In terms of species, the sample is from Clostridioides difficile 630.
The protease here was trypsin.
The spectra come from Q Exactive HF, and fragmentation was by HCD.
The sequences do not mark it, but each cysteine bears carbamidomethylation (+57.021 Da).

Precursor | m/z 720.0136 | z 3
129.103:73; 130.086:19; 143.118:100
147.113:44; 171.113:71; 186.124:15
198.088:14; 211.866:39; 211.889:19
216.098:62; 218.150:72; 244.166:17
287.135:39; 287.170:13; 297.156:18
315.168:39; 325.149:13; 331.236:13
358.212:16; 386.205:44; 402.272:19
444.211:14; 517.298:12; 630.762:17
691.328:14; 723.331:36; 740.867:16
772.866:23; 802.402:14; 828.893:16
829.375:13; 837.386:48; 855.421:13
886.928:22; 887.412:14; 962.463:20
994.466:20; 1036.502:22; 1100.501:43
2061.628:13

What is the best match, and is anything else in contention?
VASGAVEVGKCPHM[+15.9949]SDDAIAK (0.99)

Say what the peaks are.
a2: 143.118
y1-H2O: 129.103
y2: 218.150
b2: 171.113
internal ASG: 216.098
y15(2+): 837.386
y1: 147.113
b5: 386.205
y10: 1100.501
internal ASGA: 287.135
b4: 315.168
y13(2+): 723.331
y14(2+): 772.866
y16(2+): 886.928
y10-CH4SO: 1036.502
y19-CH4SO(2+): 962.463
y19(2+): 994.466
y4: 402.272
y1-NH3: 130.086
b4-H2O: 297.156
a5: 358.212
y14-CH4SO(2+): 740.867
internal GK: 186.124
internal ASG-H2O: 198.088
y13-CH4SO(2+): 691.328
y3: 331.236
a4: 287.170
y5: 517.298

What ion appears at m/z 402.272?
m/z 402.272 corresponds to y4, i.e. the last 4 residues (AIAK), charge 1+.